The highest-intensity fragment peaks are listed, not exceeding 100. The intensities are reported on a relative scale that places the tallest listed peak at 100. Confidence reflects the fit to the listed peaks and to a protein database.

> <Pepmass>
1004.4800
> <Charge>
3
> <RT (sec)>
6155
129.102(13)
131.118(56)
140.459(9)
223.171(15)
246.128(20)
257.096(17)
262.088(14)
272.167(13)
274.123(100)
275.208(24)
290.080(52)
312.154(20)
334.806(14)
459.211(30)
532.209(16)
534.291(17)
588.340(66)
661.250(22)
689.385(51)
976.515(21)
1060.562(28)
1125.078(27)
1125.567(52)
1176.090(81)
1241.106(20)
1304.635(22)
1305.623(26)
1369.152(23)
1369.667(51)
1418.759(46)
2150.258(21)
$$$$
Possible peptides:
1. IC(cam)EEETGSTSIQAADSTAVNGSITPTDKK as its M+1 isotope, highly likely
Modified residues: carbamidomethylation on C2
Formula: C122H204N34O52S
Calculated monoisotopic mass: 3009.4085 Da
Intensity explained: 53%
Bonds covered: 10 of 28
From protein: Cytokine-like nuclear factor N-PAC (GLYR1, Q49A26)
Assignments:
129.102 → y1-H2O+
246.128 → a2+
262.088 → internal C(cam)E-CO
274.123 → b2+
275.208 → y2+
290.080 → internal C(cam)E
532.209 → b4+
588.340 → y5+
661.250 → b5+
689.385 → y6+
1060.562 → y10+
1125.078 → y23++
1304.635 → y26++
1369.152 → y27++
1418.759 → y14+

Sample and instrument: The sample was sourced from Homo sapiens. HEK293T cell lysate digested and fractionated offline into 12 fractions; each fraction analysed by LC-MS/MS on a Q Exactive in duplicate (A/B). Sample conditions: strain: HEK293T; material: cells; method: Q Exactive, data-dependent MS/MS. Digestion: trypsin. How were the ions fragmented? By HCD.